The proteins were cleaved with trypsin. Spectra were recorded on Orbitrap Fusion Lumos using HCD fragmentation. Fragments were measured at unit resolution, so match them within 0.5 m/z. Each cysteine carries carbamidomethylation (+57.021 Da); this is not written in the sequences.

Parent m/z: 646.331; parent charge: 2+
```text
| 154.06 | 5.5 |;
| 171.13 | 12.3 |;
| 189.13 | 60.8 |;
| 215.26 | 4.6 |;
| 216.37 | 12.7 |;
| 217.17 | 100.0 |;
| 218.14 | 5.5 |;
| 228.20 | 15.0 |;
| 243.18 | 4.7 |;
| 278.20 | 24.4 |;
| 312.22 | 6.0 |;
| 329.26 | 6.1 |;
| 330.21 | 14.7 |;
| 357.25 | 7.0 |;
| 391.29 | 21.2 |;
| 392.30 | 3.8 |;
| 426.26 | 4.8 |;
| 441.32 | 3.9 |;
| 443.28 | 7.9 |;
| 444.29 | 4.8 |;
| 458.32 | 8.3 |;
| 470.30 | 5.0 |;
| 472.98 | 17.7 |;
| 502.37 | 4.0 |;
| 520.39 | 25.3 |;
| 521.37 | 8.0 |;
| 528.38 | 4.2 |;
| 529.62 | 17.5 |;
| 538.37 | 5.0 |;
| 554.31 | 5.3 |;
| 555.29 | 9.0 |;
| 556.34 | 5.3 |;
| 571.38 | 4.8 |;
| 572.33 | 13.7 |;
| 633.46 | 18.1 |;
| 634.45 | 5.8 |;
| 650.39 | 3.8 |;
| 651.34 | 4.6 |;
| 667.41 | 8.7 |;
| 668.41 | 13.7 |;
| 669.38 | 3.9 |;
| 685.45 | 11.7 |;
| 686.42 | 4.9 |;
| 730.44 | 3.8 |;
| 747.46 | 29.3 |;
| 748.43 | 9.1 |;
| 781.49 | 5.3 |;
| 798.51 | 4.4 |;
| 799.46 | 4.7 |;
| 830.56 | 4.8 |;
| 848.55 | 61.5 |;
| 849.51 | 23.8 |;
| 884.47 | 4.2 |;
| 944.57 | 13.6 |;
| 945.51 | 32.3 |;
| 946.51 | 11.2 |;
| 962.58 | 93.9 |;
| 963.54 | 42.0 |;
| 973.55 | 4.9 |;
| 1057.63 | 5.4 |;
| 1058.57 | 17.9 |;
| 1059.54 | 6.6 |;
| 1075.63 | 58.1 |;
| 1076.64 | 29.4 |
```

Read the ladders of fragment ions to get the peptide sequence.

Precursor (2+) at m/z 646.331: neutral mass 1290.647 Da.

y series, read from the C-terminus, beginning at water plus a proton (19.018):
y2 278.20: +259.18 = possibly C(+57.02) + V, or K/Q + M
y3 391.29: +113.09 = L/I
y4 520.39: +129.10 = E
y5 633.46: +113.07 = L/I
y6 747.46: +114.00 = N
y7 848.55: +101.09 = T
y8 962.58: +114.03 = N
y9 1075.63: +113.05 = L/I
Between the last y ion and the whole peptide (MH+): 216.02 = possibly D + T, or E + S

b ions read from the N-terminal end; the starting point is a proton (1.007):
b2 217.17: +216.16 = possibly D + T, or E + S
b3 330.21: +113.04 = L/I
b4 444.29: +114.08 = N

What the steps support is (216.16 Da)LNTNLEL(259.18 Da); they leave the rest open. Leu and Ile weigh the same, so both are written L.

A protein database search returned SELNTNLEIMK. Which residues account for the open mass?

216.16 = SE (calculated 216.075)
259.18 = MK (calculated 259.135)
Calculated mass 1290.649 Da; observed 1290.647 Da.

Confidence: 99%
Peak labels: 278.20 y2 +MK | 391.29 y3 +I | 520.39 y4 +E | 633.46 y5 +L | 747.46 y6 +N | 848.55 y7 +T | 962.58 y8 +N | 1075.63 y9 +L | 538.37 y9^2+ | 217.17 b2 +SE | 330.21 b3 +L | 444.29 b4 +N | 502.37 y4-18 | 730.44 y6-17 | 830.56 y7-18 | 944.57 y8-18 | 945.51 y8-17 | 472.98 y8-18^2+ | 1057.63 y9-18 | 1058.57 y9-17 | 312.22 b3-18 | 426.26 b4-18 | 528.38 b5-17 | 884.47 b8-17 | 189.13 a2 | 392.30 y3 M+1 | 521.37 y4 M+1 | 634.45 y5 M+1 | 748.43 y6 M+1 | 849.51 y7 M+1 | 946.51 y8-17 M+1 | 963.54 y8 M+1 | 1059.54 y9-17 M+1 | 1076.64 y9 M+1